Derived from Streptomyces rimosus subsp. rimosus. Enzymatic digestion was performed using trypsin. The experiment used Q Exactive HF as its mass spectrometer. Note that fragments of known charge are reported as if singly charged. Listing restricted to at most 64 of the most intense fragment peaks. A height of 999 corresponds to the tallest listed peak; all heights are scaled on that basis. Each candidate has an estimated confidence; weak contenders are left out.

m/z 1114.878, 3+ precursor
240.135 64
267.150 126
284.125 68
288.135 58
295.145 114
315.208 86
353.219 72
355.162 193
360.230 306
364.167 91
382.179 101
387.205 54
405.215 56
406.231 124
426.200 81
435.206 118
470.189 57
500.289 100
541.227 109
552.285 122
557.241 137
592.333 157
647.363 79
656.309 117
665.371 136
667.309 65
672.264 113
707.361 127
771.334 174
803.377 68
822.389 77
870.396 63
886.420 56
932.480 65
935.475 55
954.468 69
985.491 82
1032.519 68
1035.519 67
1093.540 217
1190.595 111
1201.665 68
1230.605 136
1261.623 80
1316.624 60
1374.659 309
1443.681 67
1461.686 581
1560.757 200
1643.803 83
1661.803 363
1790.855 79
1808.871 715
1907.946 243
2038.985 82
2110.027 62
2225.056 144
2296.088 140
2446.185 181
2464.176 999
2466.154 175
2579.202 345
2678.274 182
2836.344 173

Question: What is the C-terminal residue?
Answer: K, lysine.

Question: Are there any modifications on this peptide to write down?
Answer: No, there is none to report.

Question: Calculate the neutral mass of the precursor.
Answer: First m/z − 1.00728, then × 3: 3341.612 Da.

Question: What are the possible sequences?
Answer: VIFFSAVDPAADAMVFTVSGSHGTLDDSVSTAK [0.99]

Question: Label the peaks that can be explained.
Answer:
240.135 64 int. PAA
267.150 126 int. FF-CO
284.125 68 int. DPA
288.135 58 n/a
295.145 114 int. FF
315.208 86 n/a
353.219 72 n/a
355.162 193 int. DPAA
360.230 306 b3
364.167 91 int. FFS-H2O
382.179 101 int. FFS
387.205 54 n/a
405.215 56 int. FSAV
406.231 124 y4
426.200 81 int. PAADA
435.206 118 n/a
470.189 57 n/a
500.289 100 n/a
541.227 109 n/a
552.285 122 n/a
557.241 137 int. PAADAM
592.333 157 y6
647.363 79 b6-H2O
656.309 117 n/a
665.371 136 b6
667.309 65 n/a
672.264 113 n/a
707.361 127 y7
771.334 174 n/a
803.377 68 n/a
822.389 77 y8
870.396 63 n/a
886.420 56 n/a
932.480 65 n/a
935.475 55 y9
954.468 69 y19²⁺
985.491 82 n/a
1032.519 68 n/a
1035.519 67 n/a
1093.540 217 y11
1190.595 111 n/a
1201.665 68 n/a
1230.605 136 y12
1261.623 80 n/a
1316.624 60 n/a
1374.659 309 y14
1443.681 67 y15-H2O
1461.686 581 y15
1560.757 200 y16
1643.803 83 y17-H2O
1661.803 363 y17
1790.855 79 y18-H2O
1808.871 715 y18
1907.946 243 y19
2038.985 82 y20
2110.027 62 y21
2225.056 144 y22
2296.088 140 y23
2446.185 181 y25-H2O
2464.176 999 y25
2466.154 175 n/a
2579.202 345 y26
2678.274 182 y27
2836.344 173 y29

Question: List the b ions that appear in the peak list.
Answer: b3 and b6.

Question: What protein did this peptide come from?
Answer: DNA topoisomerase (ATP-hydrolyzing) (gyrA1, A0ABY3Z1W3), residues 707 to 739.

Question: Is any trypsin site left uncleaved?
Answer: No missed sites.

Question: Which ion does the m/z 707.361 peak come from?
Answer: m/z: 707.361 | Ion: y7 | Description: the last 7 residues (DSVSTAK), charge 1+